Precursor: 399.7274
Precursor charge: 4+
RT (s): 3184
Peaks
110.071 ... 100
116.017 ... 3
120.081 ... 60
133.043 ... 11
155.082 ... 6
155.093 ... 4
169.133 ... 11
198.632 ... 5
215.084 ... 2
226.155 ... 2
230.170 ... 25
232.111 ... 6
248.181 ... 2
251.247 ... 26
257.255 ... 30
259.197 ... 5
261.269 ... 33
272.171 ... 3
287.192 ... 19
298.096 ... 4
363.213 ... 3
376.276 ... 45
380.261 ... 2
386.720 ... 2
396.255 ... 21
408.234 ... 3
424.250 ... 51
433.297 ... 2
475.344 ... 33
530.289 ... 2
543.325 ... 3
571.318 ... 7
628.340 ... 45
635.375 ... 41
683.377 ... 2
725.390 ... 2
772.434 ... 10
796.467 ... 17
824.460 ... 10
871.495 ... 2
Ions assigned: 376.28 [y1], 475.34 [y2], 635.38 [y3], 772.43 [y4], 386.72 [y4²⁺], 871.50 [y5], 287.19 [b1], 424.25 [b2], 571.32 [b3], 628.34 [b4], 725.39 [b5], 824.46 [b6], 259.20 [a1], 396.26 [a2], 543.33 [a3], 796.47 [a6], 155.08 [internal GP], 298.10 [internal HC(cam)], 110.07 [imm H], 120.08 [imm F], 133.04 [imm C(cam)], 230.17 [tag ion]
Top hit: (tmt)-GHFGPVHC(cam)VK(tmt)
Probability: 99%
PTMs: a TMT 6/10/11-plex tag on the N-terminus, carbamidomethylation on C8 and a TMT 6/10/11-plex tag on K10
Molecular formula: C67[13C]8H116N18[15N]2O16S
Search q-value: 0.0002
From protein: Serine-threonine kinase receptor-associated protein (MGAL_10B036126, A0A8B6CJ13)
Protein positions: 283-292
Species: Mytilus galloprovincialis
Residues the ladder does not order: none

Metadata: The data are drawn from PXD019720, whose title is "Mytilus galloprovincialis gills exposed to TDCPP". Material from Mytilus galloprovincialis was analysed. Conditions of this sample: run type: fraction series; material: gills; mixed conditions: control, solvent control (acetone) and TDCPP 10 µg/L at 7 and 28 days; extract: high pH reversed-phase peptide fraction; fraction: fraction 7. Digest: trypsin. The instrument used was LTQ Orbitrap Elite.